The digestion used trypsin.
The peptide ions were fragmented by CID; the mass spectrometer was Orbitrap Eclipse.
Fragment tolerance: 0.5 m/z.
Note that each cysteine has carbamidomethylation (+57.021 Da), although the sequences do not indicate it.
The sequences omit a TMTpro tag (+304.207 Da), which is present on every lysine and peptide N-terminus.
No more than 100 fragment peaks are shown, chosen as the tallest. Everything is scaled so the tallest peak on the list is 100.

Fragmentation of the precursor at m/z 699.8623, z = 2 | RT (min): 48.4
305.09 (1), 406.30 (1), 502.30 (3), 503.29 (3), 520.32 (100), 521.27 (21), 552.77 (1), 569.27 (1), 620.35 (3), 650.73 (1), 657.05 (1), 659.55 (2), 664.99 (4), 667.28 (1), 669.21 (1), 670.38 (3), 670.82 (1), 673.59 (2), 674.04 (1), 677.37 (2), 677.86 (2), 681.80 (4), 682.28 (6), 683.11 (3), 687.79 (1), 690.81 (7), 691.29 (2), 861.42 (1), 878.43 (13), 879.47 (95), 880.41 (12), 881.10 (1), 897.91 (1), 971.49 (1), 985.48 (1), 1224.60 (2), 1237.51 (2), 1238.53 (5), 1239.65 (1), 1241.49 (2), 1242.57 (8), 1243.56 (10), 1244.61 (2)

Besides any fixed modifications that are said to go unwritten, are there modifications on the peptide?
No, there is none to report.

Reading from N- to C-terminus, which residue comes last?
Arginine, i.e. R.

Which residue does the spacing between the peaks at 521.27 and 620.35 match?
A residue mass of 99.07, that of valine (V), matches the observed gap of 99.08.

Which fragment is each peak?
502.30 y4-18, 520.32 y4, 521.27 b2, 620.35 b3, 690.81 parent-18^2+, 878.43 y8, 879.47 b6, 880.41 b6 M+1, 1224.60 b9

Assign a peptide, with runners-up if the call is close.
TDVSGDPTFR (99%)

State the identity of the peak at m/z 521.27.
Identity of m/z 521.27: b2 - the first 2 residues (TD), charge 1+.